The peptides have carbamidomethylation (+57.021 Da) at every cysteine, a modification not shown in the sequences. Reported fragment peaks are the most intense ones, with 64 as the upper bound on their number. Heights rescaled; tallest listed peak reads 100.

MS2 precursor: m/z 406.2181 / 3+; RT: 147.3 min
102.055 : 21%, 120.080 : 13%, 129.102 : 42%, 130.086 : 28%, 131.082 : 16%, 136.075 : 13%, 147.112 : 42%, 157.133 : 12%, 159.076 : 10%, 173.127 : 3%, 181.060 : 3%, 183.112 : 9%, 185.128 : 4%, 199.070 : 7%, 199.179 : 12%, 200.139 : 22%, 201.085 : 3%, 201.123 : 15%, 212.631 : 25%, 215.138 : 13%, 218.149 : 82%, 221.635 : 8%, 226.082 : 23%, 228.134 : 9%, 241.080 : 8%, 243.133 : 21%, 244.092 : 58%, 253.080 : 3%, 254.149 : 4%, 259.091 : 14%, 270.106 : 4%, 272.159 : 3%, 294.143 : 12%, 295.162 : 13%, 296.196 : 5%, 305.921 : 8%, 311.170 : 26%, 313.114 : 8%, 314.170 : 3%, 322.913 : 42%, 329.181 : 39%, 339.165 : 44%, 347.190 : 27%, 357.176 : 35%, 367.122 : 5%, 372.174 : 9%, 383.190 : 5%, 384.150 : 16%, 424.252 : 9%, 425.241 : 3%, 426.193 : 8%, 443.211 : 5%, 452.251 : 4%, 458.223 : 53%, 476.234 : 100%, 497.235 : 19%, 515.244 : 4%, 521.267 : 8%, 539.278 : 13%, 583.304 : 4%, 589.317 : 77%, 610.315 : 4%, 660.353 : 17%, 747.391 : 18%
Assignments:
y1 +K: 147.112
y2 +A: 218.149
y3 +E: 347.190
y4 +E: 476.234
y5 +L: 589.317
y5++: 295.162
y6 +A: 660.353
y7 +S: 747.391
b2 +EN: 244.092
b3 +L: 357.176
y1-H2O: 129.102
y1-NH3: 130.086
y2-H2O: 200.139
y2-NH3: 201.123
y4-H2O: 458.223
b2-H2O: 226.082
b3-H2O: 339.165
b4-H2O: 452.251
b5-H2O: 539.278
b6-H2O: 610.315
a1: 102.055
a3: 329.181
internal SA-CO: 131.082
internal AL-CO: 157.133
internal SA: 159.076
internal AL: 185.128
internal EA: 201.085
internal LE-CO: 215.138
internal NL: 228.134
internal EE-H2O: 241.080
internal LE: 243.133
internal ISA-H2O: 254.149
internal EE: 259.091
internal ISA: 272.159
internal ALE: 314.170
internal LEE: 372.174
internal ALEE: 443.211
Peptide: ENLISALEEAK
Estimated confidence: high, 99%
Theoretical neutral mass: 1215.6347 Da
Precursor error: -1.8 ppm
Protein: Trifunctional purine biosynthetic protein adenosine-3 (GART, P22102)
Position in protein: 394-404
Taxon: Homo sapiens
Observed mass: 1215.632 Da

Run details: Origin (species): Homo sapiens. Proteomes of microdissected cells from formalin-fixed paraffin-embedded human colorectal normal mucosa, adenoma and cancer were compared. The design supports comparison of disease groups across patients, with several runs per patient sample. Sample details: material: colorectal tissue, microdissected cells (FFPE); clinical group: cancer. The digesting enzyme was trypsin. Fragment ions were generated by HCD.